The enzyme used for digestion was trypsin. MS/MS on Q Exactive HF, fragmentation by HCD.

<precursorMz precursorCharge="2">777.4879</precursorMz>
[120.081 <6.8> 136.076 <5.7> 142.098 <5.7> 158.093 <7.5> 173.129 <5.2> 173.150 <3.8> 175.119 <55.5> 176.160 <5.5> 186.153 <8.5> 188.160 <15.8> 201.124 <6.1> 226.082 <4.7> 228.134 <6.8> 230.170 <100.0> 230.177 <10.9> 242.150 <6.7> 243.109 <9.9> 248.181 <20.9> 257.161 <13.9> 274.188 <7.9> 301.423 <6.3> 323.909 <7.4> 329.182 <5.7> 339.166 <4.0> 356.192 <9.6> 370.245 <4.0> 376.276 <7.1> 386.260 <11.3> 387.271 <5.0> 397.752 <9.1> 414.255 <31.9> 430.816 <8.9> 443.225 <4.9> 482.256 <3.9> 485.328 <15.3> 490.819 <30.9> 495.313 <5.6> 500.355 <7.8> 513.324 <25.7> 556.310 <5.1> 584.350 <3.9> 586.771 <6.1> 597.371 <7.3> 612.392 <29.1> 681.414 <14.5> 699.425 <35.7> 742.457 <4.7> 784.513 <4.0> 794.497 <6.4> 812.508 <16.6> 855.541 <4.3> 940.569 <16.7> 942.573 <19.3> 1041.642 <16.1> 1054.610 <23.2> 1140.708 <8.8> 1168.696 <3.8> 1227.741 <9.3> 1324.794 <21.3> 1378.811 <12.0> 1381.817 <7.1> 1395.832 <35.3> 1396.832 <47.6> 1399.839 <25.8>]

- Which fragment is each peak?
  * 230.170 = intact tag
* 175.119 = y1
* 699.425 = b5
* 414.255 = b2
* 612.392 = b4
* 513.324 = b3
* 1054.610 = b8
* 942.573 = y8
* 940.569 = b7
* 812.508 = b6
* 1041.642 = y9
* 485.328 = a3
* 681.414 = b5-H2O
* 257.161 = y2-NH3
* 386.260 = a2
* 243.109 = int(QN)
* 356.192 = int(LQN)
* 1227.741 = y11
* 1140.708 = y10
* 274.188 = y2
* 500.355 = y4
* 158.093 = y1-NH3
* 597.371 = y5-NH3
* 228.134 = int(NL)
* 242.150 = int(LQ)
* 794.497 = b6-H2O
* 201.124 = int(SL)
* 329.182 = int(SLQ)
* 495.313 = b3-H2O
* 173.129 = int(SL-CO)
* 387.271 = y3
* 443.225 = int(SLQN)
* 742.457 = y6
* 855.541 = y7
* 370.245 = y3-NH3
* 784.513 = a6

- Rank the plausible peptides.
  1. [+229.1629]-PSVVSLQNLIVR: 0.99

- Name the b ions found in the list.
  b2, b3, b4, b5, b6, b7 and b8.

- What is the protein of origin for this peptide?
  Rho guanine nucleotide exchange factor 2 (Arhgef2, Q60875), residues 519 to 530.